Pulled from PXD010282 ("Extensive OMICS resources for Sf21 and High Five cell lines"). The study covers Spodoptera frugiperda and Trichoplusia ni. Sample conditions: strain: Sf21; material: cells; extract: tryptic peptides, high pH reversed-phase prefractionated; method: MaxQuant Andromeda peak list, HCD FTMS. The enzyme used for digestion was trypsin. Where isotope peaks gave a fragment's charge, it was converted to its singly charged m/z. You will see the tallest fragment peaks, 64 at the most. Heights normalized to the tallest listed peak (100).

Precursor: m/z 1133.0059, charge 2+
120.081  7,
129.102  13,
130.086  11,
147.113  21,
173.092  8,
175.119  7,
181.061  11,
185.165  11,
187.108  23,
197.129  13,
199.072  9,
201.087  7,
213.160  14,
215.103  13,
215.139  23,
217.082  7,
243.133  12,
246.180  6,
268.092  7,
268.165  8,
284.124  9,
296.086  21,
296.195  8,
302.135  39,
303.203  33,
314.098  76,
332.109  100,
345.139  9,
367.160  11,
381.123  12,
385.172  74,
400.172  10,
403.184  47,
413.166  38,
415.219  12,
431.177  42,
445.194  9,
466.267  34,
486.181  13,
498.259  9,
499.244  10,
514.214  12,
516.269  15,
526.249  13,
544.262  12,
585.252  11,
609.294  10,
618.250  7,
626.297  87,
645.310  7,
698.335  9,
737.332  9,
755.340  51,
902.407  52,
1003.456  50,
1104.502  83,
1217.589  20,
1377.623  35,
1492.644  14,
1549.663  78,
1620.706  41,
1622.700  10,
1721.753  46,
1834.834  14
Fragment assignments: 120.081 -> immonium F | 129.102 -> y1-H2O | 130.086 -> y1-NH3 | 147.113 -> y1 | 173.092 -> int(TA) | 185.165 -> int(VL-CO) | 187.108 -> int(DV-CO) | 197.129 -> int(LT-H2O) | 199.072 -> b2-H2O | 213.160 -> int(VL) | 215.103 -> int(DV) | 215.139 -> int(LT) | 217.082 -> b2 | 246.180 -> y2 | 284.124 -> int(SDV-H2O) | 302.135 -> int(SDV) | 303.203 -> y3 | 314.098 -> b3-H2O | 332.109 -> b3 | 345.139 -> int(TAGD) | 381.123 -> int(C[+57.0215]YG) | 403.184 -> a4 | 413.166 -> b4-H2O | 415.219 -> int(SDVL) | 431.177 -> b4 | 466.267 -> y4 | 516.269 -> a5 | 526.249 -> b5-H2O | 544.262 -> b5 | 609.294 -> y10(2+) | 626.297 -> y5 | 645.310 -> b6 | 698.335 -> b7-H2O | 737.332 -> y6-H2O | 755.340 -> y6 | 902.407 -> y7 | 1003.456 -> y8 | 1104.502 -> y9 | 1217.589 -> y10 | 1377.623 -> y11 | 1492.644 -> y12 | 1549.663 -> y13 | 1620.706 -> y14 | 1721.753 -> y15 | 1834.834 -> y16
Shortlist:
- ESDVLTAGDC[+57.0215]ITTFEC[+57.0215]YGVK (99%)
Modified residues: carbamidomethylation on C10 and carbamidomethylation on C16
Theoretical neutral mass: 2263.9977 Da
Protein match: omega-amidase (LOC118274306, A0A9R0DC94)
Taxon: Spodoptera frugiperda
Measured neutral mass: 2263.997 Da
Stretches of unproven order: E1-S2